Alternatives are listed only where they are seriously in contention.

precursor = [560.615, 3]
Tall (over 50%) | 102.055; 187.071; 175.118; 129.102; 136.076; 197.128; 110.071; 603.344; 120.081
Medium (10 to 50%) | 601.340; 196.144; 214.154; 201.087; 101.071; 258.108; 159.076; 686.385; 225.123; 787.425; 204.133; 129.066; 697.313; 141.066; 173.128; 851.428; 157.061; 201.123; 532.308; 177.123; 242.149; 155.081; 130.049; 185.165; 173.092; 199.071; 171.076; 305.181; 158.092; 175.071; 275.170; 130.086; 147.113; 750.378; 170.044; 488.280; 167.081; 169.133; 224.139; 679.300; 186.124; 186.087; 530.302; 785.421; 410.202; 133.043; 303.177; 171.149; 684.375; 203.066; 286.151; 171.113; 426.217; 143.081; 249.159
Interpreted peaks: 101.071 [imm. Q], 102.055 [imm. E], 120.081 [imm. F], 129.102 [y(1)-H2O], 130.086 [y(1)-NH3], 147.113 [y(1)], 175.071 [a(2)], 186.124 [y(2)-H2O], 203.066 [b(2)], 204.133 [y(2)], 275.170 [y(3)], 488.280 [y(6)]
First choice: SDNFKLEQTEAAAAGK
Chance of being right: 90%
Not ruled out: none close
Matched intensity: 22%; Backbone bonds with an ion: 5 of 15; Order not shown by the fragments: S1-D2, N3-E10

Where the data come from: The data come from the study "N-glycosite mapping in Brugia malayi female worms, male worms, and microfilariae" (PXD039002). The sample comes from Brugia malayi. Recorded for this sample: material: whole worms; time: adult male; treatment: PNGase F deglycosylation in 18O water; extract: total tryptic peptides (no enrichment). Enzymatic digestion was performed using trypsin. Mass spectrometer: Q Exactive.